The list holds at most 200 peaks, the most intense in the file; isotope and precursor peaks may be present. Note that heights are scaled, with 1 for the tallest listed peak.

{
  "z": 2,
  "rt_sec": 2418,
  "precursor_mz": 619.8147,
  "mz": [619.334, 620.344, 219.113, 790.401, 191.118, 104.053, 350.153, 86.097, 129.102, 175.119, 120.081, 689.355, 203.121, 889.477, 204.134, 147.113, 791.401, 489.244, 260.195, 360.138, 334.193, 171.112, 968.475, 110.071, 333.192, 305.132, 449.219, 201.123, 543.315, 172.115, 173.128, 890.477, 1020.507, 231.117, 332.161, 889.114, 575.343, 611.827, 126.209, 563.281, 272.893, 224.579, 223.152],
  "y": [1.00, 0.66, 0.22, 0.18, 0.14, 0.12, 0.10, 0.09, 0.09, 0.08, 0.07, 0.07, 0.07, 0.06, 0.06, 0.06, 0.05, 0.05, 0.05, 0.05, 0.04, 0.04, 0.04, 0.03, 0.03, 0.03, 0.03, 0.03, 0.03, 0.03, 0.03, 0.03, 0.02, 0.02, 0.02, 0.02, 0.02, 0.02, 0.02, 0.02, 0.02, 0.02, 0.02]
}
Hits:
1) AFMVTGGNSGIGK | 99%
Formula: C53H87N15O17S
Error: +1.9 ppm
Intensity explained: 41%
Backbone bonds with an ion: 6 of 12
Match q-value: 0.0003
Assigned peaks:
* 86.097 = imm. L/I
* 104.053 = imm. M
* 120.081 = imm. F
* 129.102 = y(1)-H2O
* 147.113 = y(1)
* 171.112 = int(GI)
* 173.128 = int(VT-CO)
* 191.118 = a(2)
* 201.123 = int(VT)
* 203.121 = int(MV-CO)
* 204.134 = y(2)
* 219.113 = b(2)
* 231.117 = int(MV)
* 332.161 = int(MVT)
* 350.153 = b(3)
* 449.219 = b(4)
* 689.355 = y(8)
* 790.401 = y(9)
* 791.401 = y(9) isotope
* 889.477 = y(10)
* 890.477 = y(10) isotope
* 1020.507 = y(11)

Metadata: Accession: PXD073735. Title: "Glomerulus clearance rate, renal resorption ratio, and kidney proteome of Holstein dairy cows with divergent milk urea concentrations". Sampled organism(s): Bos taurus. Recorded for this sample: strain: German Holstein; material: kidney cortex and medulla; medium: total mixed ration, 15% crude protein. Digest: trypsin. Acquired on Q Exactive HF.